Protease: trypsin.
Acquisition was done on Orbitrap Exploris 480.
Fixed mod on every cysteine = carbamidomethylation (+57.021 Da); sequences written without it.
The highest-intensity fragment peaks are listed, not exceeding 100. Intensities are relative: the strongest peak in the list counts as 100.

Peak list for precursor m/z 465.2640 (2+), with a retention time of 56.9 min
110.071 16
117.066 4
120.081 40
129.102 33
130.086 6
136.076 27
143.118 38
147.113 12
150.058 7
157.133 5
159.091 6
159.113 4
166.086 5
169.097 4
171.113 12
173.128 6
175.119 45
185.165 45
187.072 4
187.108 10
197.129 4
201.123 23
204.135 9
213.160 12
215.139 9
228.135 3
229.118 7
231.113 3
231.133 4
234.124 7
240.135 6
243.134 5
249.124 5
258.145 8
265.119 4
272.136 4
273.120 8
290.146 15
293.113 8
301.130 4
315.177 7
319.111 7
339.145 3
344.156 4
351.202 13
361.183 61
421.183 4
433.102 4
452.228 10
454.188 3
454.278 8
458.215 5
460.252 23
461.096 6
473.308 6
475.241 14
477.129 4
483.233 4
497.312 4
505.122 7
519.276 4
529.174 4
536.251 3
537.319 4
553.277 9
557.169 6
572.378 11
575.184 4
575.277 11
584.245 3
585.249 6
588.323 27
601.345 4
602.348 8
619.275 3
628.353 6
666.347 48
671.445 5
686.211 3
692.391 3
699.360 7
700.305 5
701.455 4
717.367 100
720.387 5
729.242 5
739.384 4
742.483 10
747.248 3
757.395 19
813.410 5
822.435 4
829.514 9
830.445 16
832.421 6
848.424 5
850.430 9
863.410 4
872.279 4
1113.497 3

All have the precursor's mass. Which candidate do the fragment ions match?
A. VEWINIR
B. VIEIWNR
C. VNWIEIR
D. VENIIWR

Select B (VIEIWNR). A count of matched b and y ions gives 4 for A, 6 for B, 2 for C and 4 for D.

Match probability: 99%
Annotated peaks: 717.367: y5, 185.165: a2, 175.119: y1, 588.323: y4, 830.445: y6, 475.241: y3, 213.160: b2, 699.360: y5-H2O, 159.091: W immonium, 458.215: y3-NH3, 272.136: y2-NH3